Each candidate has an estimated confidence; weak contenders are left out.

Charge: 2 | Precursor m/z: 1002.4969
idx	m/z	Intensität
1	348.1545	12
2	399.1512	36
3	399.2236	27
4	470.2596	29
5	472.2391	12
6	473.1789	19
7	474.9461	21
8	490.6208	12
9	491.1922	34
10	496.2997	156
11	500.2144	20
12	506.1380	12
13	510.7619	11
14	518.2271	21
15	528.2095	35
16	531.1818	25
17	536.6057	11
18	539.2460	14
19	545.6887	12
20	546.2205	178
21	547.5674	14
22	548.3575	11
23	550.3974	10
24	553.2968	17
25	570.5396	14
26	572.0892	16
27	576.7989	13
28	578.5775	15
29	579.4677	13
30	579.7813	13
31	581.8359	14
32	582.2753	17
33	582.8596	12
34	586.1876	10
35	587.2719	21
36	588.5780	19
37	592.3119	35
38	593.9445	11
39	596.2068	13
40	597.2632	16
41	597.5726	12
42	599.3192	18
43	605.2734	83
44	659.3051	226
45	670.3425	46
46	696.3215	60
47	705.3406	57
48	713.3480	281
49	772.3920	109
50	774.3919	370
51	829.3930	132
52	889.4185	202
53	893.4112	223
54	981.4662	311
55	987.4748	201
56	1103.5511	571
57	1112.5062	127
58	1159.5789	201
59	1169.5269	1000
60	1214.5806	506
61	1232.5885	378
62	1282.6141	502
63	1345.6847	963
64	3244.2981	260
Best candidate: [-17.0265]-QSAEFILETIDYDHIAR (0.99)
Calculated mass: 2002.9636 Da | Backbone bonds with an ion: 8 of 16 | Protein: L-threonine dehydratase catabolic TdcB (tdcB, Q182J9) | Position in protein: 374-390 | Species: Clostridioides difficile | Observed mass: 2002.979 Da | Residues whose order the peaks leave open: Q1-E4, T9-I10, Y12-D13, H14-R17
Labelled peaks:
mz,ion
496.2997,y(4)
774.3919,y(6)
889.4185,y(7)
1103.5511,y(9)
1232.5885,y(10)
1345.6847,y(11)
399.1512,b(4)
546.2205,b(5)
659.3051,b(6)
772.3920,b(7)
1214.5806,y(10)-H2O
528.2095,b(5)-H2O
518.2271,a(5)
348.1545,int. AEF
531.1818,int. DYDH

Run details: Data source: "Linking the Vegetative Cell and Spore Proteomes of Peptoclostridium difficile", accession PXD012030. Species sampled: Clostridioides difficile 630. Digestion was done with trypsin.